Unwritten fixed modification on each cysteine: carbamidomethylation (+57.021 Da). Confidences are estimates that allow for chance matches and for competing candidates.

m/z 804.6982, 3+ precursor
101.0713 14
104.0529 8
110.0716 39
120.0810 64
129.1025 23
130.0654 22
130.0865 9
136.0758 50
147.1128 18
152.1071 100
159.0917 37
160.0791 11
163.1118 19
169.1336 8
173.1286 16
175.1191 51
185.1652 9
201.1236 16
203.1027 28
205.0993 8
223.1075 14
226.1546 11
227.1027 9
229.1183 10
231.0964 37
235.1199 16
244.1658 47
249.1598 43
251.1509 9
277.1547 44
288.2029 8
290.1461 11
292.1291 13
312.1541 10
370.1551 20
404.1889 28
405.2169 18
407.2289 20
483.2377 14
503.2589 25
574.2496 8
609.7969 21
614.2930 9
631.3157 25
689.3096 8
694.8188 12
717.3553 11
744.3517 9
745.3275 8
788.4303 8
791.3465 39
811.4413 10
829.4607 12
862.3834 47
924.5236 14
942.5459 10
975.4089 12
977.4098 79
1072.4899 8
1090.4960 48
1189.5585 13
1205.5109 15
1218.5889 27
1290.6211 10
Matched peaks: y1+ +R at 175.1191, y2+ +D at 290.1461, y3+ +N at 404.1889, y4+ +V at 503.2589, y5+ +Q at 631.3157, y6+ +C at 791.3465, y7+ +A at 862.3834, y8+ +D at 977.4098, y9+ +L at 1090.4960, y10+ +V at 1189.5585, y11+ +T at 1290.6211, b2+ +TE at 231.0964, b5+ +FDK[+68.0262] at 689.3096, b8+ +DNG at 975.4089, y5-NH3+ at 614.2930, y9-H2O+ at 1072.4899, b10-H2O+ at 1205.5109, a2+ at 203.1027, internal FDK[+68.0262]D at 574.2496, Q immonium at 101.0713, F immonium at 120.0810
Peptide call: TEFDK[+68.0262]DNGFTVLDACQVNDR
Reliability: 99%
Chemical formula: C102H154N28O38S | Precursor mass error: +1.2 ppm | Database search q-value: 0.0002 | From protein: Agmatinase (speB, P60652) | Taxon: Escherichia coli | Residues whose order the peaks leave open: T1-E2, F3-K5, D6-G8
Probable second peptide in the scan: MTHLPHWWQNGVIYQIYPK (3+), giving y1+ at 147.1128, y2+ at 244.1658, b3+ at 370.1551, y3+ at 407.2289, b4+ at 483.2377, b6+ at 717.3553, y7+ at 924.5236

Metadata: Sample organism: Escherichia coli. The sample: material: whole-cell protein; genotype: wild type; extract: crotonyl-lysine peptide enrichment. The protease here was trypsin. Instrument and fragmentation method: Q Exactive, HCD.